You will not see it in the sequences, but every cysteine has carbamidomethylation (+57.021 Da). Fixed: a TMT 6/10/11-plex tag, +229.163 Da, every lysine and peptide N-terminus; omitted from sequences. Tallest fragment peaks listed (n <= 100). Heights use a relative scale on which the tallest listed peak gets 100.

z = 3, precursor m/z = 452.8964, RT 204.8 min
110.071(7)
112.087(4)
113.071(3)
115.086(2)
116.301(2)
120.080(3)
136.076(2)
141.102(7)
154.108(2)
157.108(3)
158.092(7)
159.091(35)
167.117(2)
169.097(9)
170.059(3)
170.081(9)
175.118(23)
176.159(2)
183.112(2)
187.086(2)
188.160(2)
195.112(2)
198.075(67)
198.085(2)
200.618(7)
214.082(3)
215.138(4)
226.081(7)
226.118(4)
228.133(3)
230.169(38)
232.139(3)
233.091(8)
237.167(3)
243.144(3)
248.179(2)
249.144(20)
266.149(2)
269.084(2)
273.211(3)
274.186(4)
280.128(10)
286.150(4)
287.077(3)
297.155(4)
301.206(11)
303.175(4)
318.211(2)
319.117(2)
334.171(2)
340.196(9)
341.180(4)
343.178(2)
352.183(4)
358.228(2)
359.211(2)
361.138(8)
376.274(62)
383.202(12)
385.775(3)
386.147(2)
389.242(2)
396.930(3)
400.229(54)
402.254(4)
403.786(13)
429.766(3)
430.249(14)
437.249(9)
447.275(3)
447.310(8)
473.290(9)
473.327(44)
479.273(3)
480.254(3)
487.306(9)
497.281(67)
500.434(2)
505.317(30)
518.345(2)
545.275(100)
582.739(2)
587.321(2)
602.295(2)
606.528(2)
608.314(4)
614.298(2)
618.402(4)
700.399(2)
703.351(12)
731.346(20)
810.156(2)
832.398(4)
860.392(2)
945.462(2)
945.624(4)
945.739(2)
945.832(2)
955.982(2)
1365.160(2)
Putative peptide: AEDWEPPAGR, probability 0.99
Modifications: only the fixed ones | Elemental formula: C57[13C]4H90N15[15N]O19 | Precursor error: +0.1 ppm | Intensity explained: 51% | Protein: Flagellar radial spoke protein 4 (RSP4, Q01656) | Neutral mass: 1355.667 Da
Ion assignments:
175.118  y1
232.139  y2
303.175  y3
400.229  y4
200.618  y4^2
497.281  y5
249.144  y5^2
301.206  b1
430.249  b2
545.275  b3
731.346  b4
860.392  b5
157.108  y1-H2O
158.092  y1-NH3
286.150  y3-NH3
383.202  y4-NH3
480.254  y5-NH3
608.314  y6-H2O
273.211  a1
402.254  a2
832.398  a5
141.102  int(PA-CO)
167.117  int(PP-CO)
169.097  int(PA)
195.112  int(PP)
226.118  int(PAG)
266.149  int(PPA)
112.087  imm. R-NH3
159.091  imm. W
230.169  tag ion

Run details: Sample species: Chlamydomonas reinhardtii. Cleavage enzyme: trypsin. The peptide ions were fragmented by HCD.